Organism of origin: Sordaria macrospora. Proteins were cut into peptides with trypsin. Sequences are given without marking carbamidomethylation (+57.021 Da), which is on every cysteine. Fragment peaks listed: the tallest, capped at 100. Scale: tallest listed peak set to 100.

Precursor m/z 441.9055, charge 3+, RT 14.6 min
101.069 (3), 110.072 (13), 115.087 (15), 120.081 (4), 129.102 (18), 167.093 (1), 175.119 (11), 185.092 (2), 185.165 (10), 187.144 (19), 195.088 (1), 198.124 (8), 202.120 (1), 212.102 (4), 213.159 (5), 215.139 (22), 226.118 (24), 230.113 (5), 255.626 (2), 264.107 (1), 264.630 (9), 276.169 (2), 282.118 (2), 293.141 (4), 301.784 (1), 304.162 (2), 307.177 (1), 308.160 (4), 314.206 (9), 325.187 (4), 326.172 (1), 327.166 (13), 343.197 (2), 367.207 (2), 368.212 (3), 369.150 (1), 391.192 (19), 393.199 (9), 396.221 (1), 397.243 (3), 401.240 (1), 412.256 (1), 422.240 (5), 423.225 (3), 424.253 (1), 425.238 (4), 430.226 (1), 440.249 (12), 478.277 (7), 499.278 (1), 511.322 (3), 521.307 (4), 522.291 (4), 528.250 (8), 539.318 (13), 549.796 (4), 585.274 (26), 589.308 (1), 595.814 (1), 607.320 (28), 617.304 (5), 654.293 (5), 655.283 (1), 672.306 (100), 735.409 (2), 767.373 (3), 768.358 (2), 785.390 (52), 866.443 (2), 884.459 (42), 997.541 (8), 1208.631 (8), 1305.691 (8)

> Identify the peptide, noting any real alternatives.
PQTLVISGHSER (almost certain)

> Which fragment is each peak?
- 175.12: y1
- 304.16: y2
- 391.19: y3
- 528.25: y4
- 264.63: y4++
- 585.27: y5
- 293.14: y5++
- 672.31: y6
- 785.39: y7
- 393.20: y7++
- 884.46: y8
- 997.54: y9
- 499.28: y9++
- 549.80: y10++
- 226.12: b2
- 327.17: b3
- 440.25: b4
- 539.32: b5
- 255.63: y4-H2O++
- 654.29: y6-H2O
- 655.28: y6-NH3
- 767.37: y7-H2O
- 768.36: y7-NH3
- 866.44: y8-H2O
- 1208.63: y11-H2O
- 422.24: b4-H2O
- 423.23: b4-NH3
- 521.31: b5-H2O
- 522.29: b5-NH3
- 198.12: a2
- 412.26: a4
- 511.32: a5
- 167.09: int GH-CO
- 185.17: int LV-CO
- 187.14: int TL-CO
- 195.09: int GH
- 202.12: int QT-CO
- 212.10: int QT-H2O
- 213.16: int LV
- 215.14: int TL
- 230.11: int QT
- 264.11: int SGH-H2O
- 282.12: int SGH
- 314.21: int TLV
- 325.19: int QTL-H2O
- 343.20: int QTL
- 369.15: int SGHS
- 110.07: H immonium